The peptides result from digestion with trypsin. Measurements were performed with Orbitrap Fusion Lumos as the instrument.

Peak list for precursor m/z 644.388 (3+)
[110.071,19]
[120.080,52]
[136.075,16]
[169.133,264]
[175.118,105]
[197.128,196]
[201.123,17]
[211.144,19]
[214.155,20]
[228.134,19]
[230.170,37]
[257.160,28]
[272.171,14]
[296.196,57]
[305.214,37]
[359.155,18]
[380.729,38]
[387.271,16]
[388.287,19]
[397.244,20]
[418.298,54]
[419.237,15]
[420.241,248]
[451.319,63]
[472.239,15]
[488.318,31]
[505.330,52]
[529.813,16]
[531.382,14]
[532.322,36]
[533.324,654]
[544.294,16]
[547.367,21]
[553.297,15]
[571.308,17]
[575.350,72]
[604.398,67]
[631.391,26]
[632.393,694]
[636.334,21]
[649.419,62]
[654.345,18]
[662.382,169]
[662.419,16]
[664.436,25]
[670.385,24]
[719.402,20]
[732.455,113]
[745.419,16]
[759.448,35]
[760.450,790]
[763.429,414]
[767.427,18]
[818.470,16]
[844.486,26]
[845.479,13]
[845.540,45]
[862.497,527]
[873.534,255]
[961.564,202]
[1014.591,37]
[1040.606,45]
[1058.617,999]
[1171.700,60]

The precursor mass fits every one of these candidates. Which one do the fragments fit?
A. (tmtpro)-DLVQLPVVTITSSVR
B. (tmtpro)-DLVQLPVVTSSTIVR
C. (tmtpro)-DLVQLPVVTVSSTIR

(B)
Number of matched b and y ions: 13 for A, 16 for B and 13 for C.

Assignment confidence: 99%
Fragment annotation:
1058.617  y10
760.450  b4
632.393  b3
533.324  b2
862.497  y8
763.429  y7
169.133  int PV-CO
873.534  b5
420.241  b1
961.564  y9
197.128  int PV
662.382  y6
732.455  a4
175.118  y1
575.350  y5
604.398  a3
1171.700  y11
296.196  int PVV
505.330  a2
1040.606  y10-H2O
845.540  a5
305.214  tag ion
488.318  y4
257.160  y2-NH3
844.486  y8-H2O
397.244  int PVVT
211.144  int LP
228.134  int VQ
201.123  int VT
571.308  int PVVTSS
745.419  y7-H2O
529.813  y10²⁺
387.271  y3
845.479  y8-NH3